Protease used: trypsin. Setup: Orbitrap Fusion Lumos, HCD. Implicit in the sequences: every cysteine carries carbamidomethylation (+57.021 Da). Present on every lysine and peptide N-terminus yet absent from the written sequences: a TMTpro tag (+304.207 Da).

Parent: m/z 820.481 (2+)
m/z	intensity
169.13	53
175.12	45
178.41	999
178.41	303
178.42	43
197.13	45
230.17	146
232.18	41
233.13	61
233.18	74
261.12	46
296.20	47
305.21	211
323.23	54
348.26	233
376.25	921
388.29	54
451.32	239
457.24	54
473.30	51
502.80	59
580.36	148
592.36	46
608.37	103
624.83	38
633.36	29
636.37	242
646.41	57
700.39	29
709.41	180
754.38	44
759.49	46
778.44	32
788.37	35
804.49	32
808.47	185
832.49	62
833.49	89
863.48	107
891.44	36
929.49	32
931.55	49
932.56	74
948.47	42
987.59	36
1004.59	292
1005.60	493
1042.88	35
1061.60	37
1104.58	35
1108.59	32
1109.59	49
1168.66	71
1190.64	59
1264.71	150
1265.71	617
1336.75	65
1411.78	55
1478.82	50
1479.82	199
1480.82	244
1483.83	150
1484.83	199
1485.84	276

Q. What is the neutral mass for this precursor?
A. Mass (neutral) 1638.947 Da, computed as (m/z − 1.00728) × 2.

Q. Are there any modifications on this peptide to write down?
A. None to report.

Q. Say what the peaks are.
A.
296.20: internal-PVV
305.21: intact tag
348.26: a1
376.25: b1
451.32: y1
457.24: internal-PYPV
473.30: b2
502.80: y6²⁺
580.36: y2
608.37: a3
636.37: b3
709.41: y3
804.49: a5
808.47: y4
832.49: b5
931.55: b6
1004.59: y6
1264.71: y8

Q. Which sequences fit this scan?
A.
#1 APYPVVEEK	99%
Probable co-eluting peptide: DILLQQQQQLGHGGPEAAPR [z=3] - y1 175.12, b3 646.41, y8 754.38, b4 759.49, y9 891.44, y10 948.47